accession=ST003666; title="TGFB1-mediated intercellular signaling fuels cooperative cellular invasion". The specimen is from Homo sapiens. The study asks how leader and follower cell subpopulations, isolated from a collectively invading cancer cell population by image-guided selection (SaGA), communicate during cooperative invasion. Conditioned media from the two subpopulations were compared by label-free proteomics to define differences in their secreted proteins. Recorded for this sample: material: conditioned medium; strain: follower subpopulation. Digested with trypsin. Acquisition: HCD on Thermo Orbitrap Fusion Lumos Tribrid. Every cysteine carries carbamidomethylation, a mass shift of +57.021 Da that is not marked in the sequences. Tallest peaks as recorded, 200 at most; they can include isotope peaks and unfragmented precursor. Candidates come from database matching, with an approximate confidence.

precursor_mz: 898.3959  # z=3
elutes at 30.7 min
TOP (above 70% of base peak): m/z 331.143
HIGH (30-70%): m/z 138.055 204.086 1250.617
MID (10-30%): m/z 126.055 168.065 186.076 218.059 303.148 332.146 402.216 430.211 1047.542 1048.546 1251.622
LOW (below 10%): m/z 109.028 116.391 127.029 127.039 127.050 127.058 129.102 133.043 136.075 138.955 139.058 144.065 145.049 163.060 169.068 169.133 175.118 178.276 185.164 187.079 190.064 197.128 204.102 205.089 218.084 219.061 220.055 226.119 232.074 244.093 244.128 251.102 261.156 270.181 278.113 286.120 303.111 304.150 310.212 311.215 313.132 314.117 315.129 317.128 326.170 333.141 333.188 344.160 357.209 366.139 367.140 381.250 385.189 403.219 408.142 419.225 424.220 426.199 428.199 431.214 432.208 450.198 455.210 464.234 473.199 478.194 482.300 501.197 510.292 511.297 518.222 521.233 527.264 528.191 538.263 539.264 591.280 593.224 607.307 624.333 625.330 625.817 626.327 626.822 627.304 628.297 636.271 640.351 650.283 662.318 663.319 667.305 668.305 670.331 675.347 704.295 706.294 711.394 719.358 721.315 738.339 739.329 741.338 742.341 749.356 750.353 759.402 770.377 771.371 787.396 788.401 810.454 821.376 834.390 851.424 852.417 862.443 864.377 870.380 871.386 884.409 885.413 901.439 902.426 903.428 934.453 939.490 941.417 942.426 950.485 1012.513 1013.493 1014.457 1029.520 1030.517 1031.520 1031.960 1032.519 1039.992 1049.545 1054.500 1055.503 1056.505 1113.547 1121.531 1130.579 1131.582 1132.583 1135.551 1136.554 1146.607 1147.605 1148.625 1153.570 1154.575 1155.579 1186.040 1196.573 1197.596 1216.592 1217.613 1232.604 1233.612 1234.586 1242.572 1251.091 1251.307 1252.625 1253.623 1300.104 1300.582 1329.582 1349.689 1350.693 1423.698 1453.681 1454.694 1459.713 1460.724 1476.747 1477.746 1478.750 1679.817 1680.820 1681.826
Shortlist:
#1 CGLVPVLAENYN[Glycan:HexNAc2Hex5]K | 90%
Modified residues: an N-glycan of composition HexNAc2Hex5 on N12 | Chemical formula: C111H181N19O55S | Monoisotopic mass: 2692.1671 Da | Neutral mass: 2692.166 Da | Stretches of unproven order: C1-G2, N12-K13
Explained peaks: 129.102 = y(1)-H2O; 133.043 = a(1); 136.075 = imm Y; 138.055 = HexNAc fragment oxonium; 139.058 = HexNAc fragment oxonium 13C; 144.065 = HexNAc fragment oxonium; 168.065 = HexNAc-2H2O oxonium; 169.068 = HexNAc-2H2O oxonium 13C; 169.133 = internal VP-CO; 186.076 = HexNAc-H2O oxonium; 187.079 = HexNAc-H2O oxonium 13C; 190.064 = a(2); 197.128 = internal VP; 204.086 = HexNAc oxonium; 205.089 = HexNAc oxonium 13C; 218.059 = b(2); 219.061 = b(2) 13C; 244.093 = internal EN; 244.128 = y(2)-NH3; 261.156 = y(2); 270.181 = internal GLV; 278.113 = internal NY; 303.148 = a(3); 304.150 = a(3) 13C; 310.212 = internal LVP; 311.215 = internal LVP 13C; 313.132 = b(3)-H2O; 315.129 = internal AEN; 331.143 = b(3); 332.146 = b(3) 13C; 366.139 = HexHexNAc oxonium; 367.140 = HexHexNAc oxonium 13C; 381.250 = internal PVLA; 402.216 = a(4); 403.219 = a(4) 13C; 424.220 = y(3); 430.211 = b(4); 431.214 = b(4) 13C; 478.194 = internal AENY; 510.292 = internal PVLAE; 511.297 = internal PVLAE 13C; 527.264 = b(5); 528.191 = Hex2HexNAc oxonium; 538.263 = y(4); 539.264 = y(4) 13C; 624.333 = internal PVLAEN; 626.327 = b(6); 667.305 = y(5); 668.305 = y(5) 13C; 738.339 = y(6); 834.390 = y(7)-NH3; 851.424 = y(7); 1030.517 = y(9)-NH3; 1031.520 = y(9)-NH3 13C; 1032.519 = y(9)-NH3 13C2; 1047.542 = y(9); 1048.546 = y(9) 13C; 1049.545 = y(9) 13C2; 1146.607 = y(10); 1147.605 = y(10) 13C; 1476.747 = Y0; 1477.746 = Y0 13C; 1478.750 = Y0 13C2; 1679.817 = Y1; 1680.820 = Y1 13C; 1681.826 = Y1 13C2